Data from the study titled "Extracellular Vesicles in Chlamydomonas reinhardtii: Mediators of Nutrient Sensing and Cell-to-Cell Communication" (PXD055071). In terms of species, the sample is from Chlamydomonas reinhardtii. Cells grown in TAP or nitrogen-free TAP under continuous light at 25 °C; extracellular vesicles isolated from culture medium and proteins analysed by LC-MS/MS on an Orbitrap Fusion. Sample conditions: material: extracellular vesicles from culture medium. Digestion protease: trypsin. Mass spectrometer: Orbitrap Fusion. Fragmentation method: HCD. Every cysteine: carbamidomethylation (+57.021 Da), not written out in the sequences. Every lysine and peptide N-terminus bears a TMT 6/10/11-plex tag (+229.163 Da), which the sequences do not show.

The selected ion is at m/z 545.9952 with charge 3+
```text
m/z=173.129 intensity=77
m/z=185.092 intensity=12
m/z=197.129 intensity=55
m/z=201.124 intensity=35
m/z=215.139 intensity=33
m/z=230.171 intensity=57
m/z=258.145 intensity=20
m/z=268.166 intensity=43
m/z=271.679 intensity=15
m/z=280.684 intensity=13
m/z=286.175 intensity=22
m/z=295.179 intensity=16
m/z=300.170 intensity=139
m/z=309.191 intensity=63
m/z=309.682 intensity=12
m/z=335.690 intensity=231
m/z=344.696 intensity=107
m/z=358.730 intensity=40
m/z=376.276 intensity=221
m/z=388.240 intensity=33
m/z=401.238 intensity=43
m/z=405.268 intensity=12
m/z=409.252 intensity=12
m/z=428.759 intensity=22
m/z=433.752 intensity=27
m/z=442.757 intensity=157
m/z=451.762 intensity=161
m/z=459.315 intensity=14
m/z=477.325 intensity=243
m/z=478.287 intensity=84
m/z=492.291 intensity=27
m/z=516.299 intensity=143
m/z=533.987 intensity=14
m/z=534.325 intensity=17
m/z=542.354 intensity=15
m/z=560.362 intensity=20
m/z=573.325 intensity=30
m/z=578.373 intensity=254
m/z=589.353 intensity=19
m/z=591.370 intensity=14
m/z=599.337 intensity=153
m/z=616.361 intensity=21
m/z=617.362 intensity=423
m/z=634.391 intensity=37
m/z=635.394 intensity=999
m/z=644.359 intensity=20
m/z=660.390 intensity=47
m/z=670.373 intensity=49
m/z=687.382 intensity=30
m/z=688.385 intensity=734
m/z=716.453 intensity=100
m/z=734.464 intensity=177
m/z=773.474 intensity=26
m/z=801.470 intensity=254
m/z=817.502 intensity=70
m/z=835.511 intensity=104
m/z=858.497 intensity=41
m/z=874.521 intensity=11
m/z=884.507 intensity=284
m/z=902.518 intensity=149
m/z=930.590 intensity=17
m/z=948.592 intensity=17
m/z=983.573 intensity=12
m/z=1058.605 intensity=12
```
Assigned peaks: 376.276 y1 +K | 477.325 y2 +T | 578.373 y3 +T | 635.394 y4 +G | 734.464 y5 +V | 835.511 y6 +T | 948.592 y7 +L | 660.390 y11²⁺ | 388.240 b2 +SA | 516.299 b3 +Q | 688.385 b5 +TA | 801.470 b6 +L | 902.518 b7 +T | 1058.605 b9 +VG | 459.315 y2-H2O | 560.362 y3-H2O | 280.684 y3-H2O²⁺ | 309.191 y4-H2O²⁺ | 716.453 y5-H2O | 358.730 y5-H2O²⁺ | 817.502 y6-H2O | 409.252 y6-H2O²⁺ | 930.590 y7-H2O | 616.361 y10-NH3²⁺ | 599.337 b4-H2O | 670.373 b5-H2O | 884.507 b7-H2O | 983.573 b8-H2O | 773.474 a6 | 874.521 a7 | 173.129 internal-TV-CO | 197.129 internal-LT-H2O | 201.124 internal-TV | 215.139 internal-LT | 258.145 internal-TVG | 268.166 internal-TAL-H2O | 286.175 internal-TAL | 230.171 cleaved tag
Rank 1: SAQTALTVGTTK
How sure: 99%
Elemental formula: C65[13C]8H128N16[15N]2O23
Matched intensity: 73%
Cleavages seen: 10 of 11
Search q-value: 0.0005
Order taken from the database: T4-A5